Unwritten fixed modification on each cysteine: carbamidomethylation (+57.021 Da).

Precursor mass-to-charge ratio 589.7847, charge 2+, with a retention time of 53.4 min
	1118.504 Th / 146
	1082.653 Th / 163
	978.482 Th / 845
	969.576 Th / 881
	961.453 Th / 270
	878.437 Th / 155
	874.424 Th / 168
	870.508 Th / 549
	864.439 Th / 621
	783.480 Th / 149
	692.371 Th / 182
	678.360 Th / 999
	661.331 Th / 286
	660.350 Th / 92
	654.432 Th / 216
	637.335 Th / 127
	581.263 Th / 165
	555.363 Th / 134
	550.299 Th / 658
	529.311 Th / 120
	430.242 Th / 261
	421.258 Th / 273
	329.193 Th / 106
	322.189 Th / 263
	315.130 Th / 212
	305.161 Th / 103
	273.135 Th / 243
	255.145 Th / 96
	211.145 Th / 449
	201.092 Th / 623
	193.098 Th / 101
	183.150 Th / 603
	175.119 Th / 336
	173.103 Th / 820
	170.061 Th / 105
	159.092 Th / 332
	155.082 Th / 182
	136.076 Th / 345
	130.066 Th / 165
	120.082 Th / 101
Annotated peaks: 175.119 [y1], 322.189 [y2], 421.258 [y3], 550.299 [y4], 678.360 [y5], 864.439 [y6], 978.482 [y7], 315.130 [b3], 305.161 [y2-NH3], 660.350 [y5-H2O], 661.331 [y5-NH3], 961.453 [y7-NH3], 120.082 [imm(F)], 159.092 [imm(W)]
Ranking:
- AENWQEVFR, probability 0.99
Molecular formula: C53H75N15O16; Mass error: +2.7 ppm; Matched intensity: 43%; Backbone bonds with an ion: 7 of 8; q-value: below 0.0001; Protein: PtrB, protease (ptrB, Q57EG6); Protein's organism: Brucella abortus; Precursor neutral mass: 1177.555 Da; Order not shown by the fragments: A1-E2

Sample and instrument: Sample source (organism): Brucella abortus. Cleaved with trypsin. Measured on Q Exactive.